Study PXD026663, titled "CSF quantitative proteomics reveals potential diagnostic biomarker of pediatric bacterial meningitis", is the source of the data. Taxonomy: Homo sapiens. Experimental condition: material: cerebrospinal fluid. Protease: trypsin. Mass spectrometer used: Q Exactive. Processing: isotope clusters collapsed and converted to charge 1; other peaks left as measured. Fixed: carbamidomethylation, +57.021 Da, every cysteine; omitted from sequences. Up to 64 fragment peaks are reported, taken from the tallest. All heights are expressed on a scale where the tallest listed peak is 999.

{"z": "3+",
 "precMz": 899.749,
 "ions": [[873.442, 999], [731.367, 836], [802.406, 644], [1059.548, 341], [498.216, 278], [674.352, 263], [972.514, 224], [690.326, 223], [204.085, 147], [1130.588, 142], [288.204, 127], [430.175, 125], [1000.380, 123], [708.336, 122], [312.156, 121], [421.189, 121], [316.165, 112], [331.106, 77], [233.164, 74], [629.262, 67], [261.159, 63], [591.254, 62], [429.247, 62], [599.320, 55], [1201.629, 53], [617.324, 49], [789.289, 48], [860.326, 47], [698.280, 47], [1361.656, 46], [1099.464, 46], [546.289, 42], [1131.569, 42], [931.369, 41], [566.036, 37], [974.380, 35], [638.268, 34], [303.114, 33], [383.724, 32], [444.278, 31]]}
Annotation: 288.204 is y2+; 546.289 is y4+; 617.324 is y5+; 674.352 is y6+; 731.367 is y7+; 802.406 is y8+; 873.442 is y9+; 972.514 is y10+; 1059.548 is y11+; 1130.588 is y12+; 1201.629 is y13+; 1361.656 is y14+; 261.159 is b2+; 421.189 is b3+; 708.336 is b6+; 599.320 is y5-H2O+; 591.254 is b5-H2O+; 690.326 is b6-H2O+; 233.164 is a2+; 303.114 is int CAA; 312.156 is int PVD; 629.262 is int PVDADM
Candidates, best first:
* FICTSVPVDADMCAASVAAGGAEELR (0.99)
Matched intensity: 78%
Bond coverage: 15 of 25
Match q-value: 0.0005
Organism: Homo sapiens
Precursor neutral mass: 2696.225 Da